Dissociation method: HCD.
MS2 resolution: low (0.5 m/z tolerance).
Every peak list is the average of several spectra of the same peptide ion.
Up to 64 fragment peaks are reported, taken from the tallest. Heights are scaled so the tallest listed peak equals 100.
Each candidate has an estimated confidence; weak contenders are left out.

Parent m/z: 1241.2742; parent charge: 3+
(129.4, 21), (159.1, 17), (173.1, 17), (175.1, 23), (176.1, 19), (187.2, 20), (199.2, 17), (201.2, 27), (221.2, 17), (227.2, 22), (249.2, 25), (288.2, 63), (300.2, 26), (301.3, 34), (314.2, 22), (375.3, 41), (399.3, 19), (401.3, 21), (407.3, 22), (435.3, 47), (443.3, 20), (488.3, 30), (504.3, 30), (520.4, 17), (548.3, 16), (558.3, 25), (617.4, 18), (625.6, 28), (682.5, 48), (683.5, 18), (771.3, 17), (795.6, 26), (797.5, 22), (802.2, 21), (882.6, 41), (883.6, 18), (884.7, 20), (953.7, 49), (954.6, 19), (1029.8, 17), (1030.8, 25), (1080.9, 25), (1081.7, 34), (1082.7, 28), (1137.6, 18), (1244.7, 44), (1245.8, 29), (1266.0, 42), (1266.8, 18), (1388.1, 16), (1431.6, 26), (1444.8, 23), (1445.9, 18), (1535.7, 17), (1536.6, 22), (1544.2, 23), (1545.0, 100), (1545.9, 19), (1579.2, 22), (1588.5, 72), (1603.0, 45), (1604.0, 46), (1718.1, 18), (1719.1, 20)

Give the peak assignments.
175.1 = y(1); 375.3 = y(3); 488.3 = y(4); 625.6 = y(5); 682.5 = y(6); 795.6 = y(7); 882.6 = y(8); 1081.7 = y(10); 1244.7 = y(11); 1444.8 = y(13); 1545.9 = y(14); 1603.0 = y(15); 802.2 = y(15)++; 1080.9 = y(20)++; 1266.0 = y(24)++; 1388.1 = y(26)++; 1544.2 = y(29)++; 249.2 = b(2); 435.3 = b(4); 548.3 = b(5); 617.4 = b(6)-H2O; 221.2 = a(2); 407.3 = a(4); 520.4 = a(5); 288.2 = y(2) or b(3)-H2O; 953.7 = y(9) or b(18)++; 1431.6 = y(27)++ or b(14)-H2O; 1718.1 = b(33)++ or y(16); 683.5 = y(6) iso1; 883.6 = y(8) iso1; 1082.7 = y(10) iso1; 1245.8 = y(11) iso1; 1445.9 = y(13) iso1; 1604.0 = y(15) iso1

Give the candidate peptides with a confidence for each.
#1 FTGEISPESEDGSILVEDVDGTSLYQASLGHLSIR (high, 99%)

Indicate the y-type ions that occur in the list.
y1, y3, y4, y5, y6, y7, y8, y10, y11, y13, y14, y15, y20, y24, y26 and y29.